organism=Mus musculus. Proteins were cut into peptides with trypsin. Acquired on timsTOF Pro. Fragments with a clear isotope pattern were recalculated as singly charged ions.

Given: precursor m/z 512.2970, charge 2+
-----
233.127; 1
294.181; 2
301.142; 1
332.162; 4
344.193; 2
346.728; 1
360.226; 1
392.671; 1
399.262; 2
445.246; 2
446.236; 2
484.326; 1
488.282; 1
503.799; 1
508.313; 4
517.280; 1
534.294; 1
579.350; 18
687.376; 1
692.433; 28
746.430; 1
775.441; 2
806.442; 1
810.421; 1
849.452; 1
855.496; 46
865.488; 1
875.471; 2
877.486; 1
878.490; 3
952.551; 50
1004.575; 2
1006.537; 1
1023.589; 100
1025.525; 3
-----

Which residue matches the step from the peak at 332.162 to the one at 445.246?
The observed gap, 113.084, agrees with the residue mass of leucine or isoleucine (L/I), 113.084.

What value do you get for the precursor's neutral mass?
The calculation (m/z − 1.00728) × 2 returns 1022.579 Da.

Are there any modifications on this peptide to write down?
Yes, the peptide carries hydroxyisobutyrylation on K6.

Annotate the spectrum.
y2 +FK at 294.181, y3 +K[hydroxyisobutyryl] at 508.313, y4 +A at 579.350, y5 +L at 692.433, y6 +Y at 855.496, y7 +P at 952.551, b3 +APY at 332.162, b4 +L at 445.246, b7 +AK[hydroxyisobutyryl]F at 877.486, p at 1023.589, int LAK[hydroxyisobutyryl] at 399.262, int PYLAK[hydroxyisobutyryl]F at 806.442

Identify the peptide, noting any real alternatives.
APYLAK[hydroxyisobutyryl]FK 0.90

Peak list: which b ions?
b3, b4 and b7.

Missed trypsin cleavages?
It has none.

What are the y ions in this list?
y2, y3, y4, y5, y6 and y7.